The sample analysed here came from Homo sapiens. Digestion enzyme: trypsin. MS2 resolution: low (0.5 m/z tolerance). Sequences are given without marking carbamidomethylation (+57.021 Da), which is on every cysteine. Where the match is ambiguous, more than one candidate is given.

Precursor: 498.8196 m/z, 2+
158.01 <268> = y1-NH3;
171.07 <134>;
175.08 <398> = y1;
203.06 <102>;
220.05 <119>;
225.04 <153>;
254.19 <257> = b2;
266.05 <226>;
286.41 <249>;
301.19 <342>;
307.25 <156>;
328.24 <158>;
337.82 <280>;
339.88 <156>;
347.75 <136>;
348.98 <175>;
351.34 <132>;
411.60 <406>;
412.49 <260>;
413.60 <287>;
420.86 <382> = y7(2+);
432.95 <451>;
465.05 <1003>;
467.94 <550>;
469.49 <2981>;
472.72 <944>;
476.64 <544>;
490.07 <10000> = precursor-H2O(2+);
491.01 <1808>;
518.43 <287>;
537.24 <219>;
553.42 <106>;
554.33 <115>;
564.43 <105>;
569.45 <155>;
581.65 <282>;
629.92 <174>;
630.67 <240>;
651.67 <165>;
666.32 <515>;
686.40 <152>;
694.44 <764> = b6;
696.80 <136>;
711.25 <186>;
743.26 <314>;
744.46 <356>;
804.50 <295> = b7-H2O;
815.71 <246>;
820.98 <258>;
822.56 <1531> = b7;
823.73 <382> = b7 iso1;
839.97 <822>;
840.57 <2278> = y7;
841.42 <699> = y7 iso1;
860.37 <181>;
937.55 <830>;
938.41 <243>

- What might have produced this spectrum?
  RPLTLLQR, 0.99